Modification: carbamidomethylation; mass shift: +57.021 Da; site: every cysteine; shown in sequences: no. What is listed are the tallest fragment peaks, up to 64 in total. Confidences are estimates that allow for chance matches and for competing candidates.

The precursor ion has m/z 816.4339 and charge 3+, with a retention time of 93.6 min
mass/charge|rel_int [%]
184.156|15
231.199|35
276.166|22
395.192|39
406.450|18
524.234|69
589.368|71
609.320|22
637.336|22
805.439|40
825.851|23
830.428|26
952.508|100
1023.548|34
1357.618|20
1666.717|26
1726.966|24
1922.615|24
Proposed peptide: FVATQAAVPPAEELAFTDSLITR
Certainty: probable
Modifications: none | Precursor error: +2.2 ppm | Explained intensity: 64% | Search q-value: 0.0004 | Measured neutral mass: 2446.280 Da
Fragment matches: y2 276.17, y5 589.37, y7 805.44, y8 952.51, y9 1023.55, y15^2+ 830.43, internal-PPAE 395.19, internal-PPAEE 524.23

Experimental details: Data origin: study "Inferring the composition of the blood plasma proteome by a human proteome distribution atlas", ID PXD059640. The biological source of the sample is Homo sapiens. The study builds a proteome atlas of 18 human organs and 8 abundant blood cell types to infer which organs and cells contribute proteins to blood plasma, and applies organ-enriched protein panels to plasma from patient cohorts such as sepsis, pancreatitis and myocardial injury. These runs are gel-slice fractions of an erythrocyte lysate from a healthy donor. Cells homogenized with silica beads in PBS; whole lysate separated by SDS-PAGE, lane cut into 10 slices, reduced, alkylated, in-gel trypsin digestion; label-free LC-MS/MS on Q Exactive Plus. The protein sample was treated with trypsin for digestion. Fragment ions were generated by HCD.